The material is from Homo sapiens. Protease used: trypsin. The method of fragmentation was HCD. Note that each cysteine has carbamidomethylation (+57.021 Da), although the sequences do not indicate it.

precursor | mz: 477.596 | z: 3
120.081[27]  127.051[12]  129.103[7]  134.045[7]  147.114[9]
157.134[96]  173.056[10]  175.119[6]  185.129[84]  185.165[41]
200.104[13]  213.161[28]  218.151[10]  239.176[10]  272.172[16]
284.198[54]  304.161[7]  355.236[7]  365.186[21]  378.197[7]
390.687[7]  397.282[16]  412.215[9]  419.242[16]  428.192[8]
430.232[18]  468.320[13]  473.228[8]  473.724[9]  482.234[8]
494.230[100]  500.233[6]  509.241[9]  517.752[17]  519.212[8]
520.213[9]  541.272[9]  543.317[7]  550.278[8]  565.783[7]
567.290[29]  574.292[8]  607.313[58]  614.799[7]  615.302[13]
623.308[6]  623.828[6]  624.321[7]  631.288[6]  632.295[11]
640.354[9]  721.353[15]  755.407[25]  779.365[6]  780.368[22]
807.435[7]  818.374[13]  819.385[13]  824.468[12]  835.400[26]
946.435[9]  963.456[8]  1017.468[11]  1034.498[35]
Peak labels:
129.103,y1-H2O
147.114,y1
157.134,a2
185.129,b2
185.165,int LV-CO
200.104,int AQ
213.161,int LV
218.151,y2
284.198,b3
304.161,y5^2
365.186,y3
397.282,b4
428.192,int AQNN
430.232,y4-CH4SO
468.320,b5
473.228,y8-H2O^2
473.724,y8-NH3^2
482.234,y8^2
494.230,y4
509.241,y9-NH3^2
517.752,y9^2
543.317,y5-CH4SO
565.783,y10-NH3^2
574.292,y10^2
607.313,y5
623.828,y11^2
721.353,y6
807.435,b8-NH3
818.374,y7-NH3
819.385,y7-NH3 M+1
824.468,b8
835.400,y7
946.435,y8-NH3
963.456,y8
1017.468,y9-NH3
1034.498,y9
Best match: ALVIAQNNIEM(ox)AK 99%
PTMs: oxidation on M11
Elemental formula: C61H107N17O20S
Theoretical neutral mass: 1429.7599 Da
Explained intensity: 72%
Protein: E3 ubiquitin-protein ligase CBL (CBL, P22681)
Protein positions: 877-889
Precursor neutral mass: 1429.766 Da